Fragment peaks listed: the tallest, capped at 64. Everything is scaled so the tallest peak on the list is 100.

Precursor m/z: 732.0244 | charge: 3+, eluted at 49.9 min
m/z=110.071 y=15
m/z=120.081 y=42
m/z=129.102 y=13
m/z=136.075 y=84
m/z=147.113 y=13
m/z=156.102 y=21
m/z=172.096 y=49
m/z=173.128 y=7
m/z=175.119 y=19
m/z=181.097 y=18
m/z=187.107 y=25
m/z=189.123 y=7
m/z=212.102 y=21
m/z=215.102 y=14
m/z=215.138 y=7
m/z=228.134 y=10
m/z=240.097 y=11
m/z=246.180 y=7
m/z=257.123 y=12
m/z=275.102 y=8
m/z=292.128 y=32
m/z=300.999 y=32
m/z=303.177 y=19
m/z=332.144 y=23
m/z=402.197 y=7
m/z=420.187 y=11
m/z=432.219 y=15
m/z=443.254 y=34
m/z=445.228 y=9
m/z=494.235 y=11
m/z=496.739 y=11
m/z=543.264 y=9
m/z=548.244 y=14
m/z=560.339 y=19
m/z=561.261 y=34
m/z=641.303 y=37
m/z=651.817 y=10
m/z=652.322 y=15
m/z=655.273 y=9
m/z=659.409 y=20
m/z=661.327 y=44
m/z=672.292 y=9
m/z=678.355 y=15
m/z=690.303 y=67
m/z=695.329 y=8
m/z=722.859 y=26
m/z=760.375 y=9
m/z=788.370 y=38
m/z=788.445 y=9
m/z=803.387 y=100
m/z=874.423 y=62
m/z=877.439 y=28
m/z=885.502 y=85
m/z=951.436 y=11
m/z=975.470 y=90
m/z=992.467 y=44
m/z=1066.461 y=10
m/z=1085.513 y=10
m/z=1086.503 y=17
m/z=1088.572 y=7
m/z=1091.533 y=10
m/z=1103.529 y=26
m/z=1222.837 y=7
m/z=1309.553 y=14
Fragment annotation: 885.502 is y8, 136.075 is Imm-Y, 120.081 is Imm-F, 788.370 is b7, 641.303 is b6, 443.254 is y8^2+, 212.102 is b4^2+, 659.409 is y6, 560.339 is y5, 110.071 is Imm-H, 1309.553 is b11, 147.113 is y1, 129.102 is y1-18, 951.436 is b8, 494.235 is b5, 1066.461 is b9, 760.375 is a7, 655.273 is b11^2+, 788.445 is y7, 695.329 is y12-17^2+, 246.180 is y2
Candidates, best first:
- HIDGAFFYDNEPEVGK(+72.02)GVK: high, 90%
Chemical formula: C100H144N24O32
Calculated monoisotopic mass: 2193.0378 Da
Error: +6.2 ppm
Explained intensity: 33%
Bonds covered: 12 of 18
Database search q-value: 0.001
Neutral mass: 2193.051 Da

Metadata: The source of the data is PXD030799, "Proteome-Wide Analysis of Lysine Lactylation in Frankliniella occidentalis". The sample is from Frankliniella sp. BIOUG14947-G11. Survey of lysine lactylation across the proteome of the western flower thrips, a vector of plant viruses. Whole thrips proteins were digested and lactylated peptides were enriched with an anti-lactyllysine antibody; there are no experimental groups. The protein sample was treated with trypsin for digestion. Spectra were acquired by HCD fragmentation; the instrument was Q Exactive HF.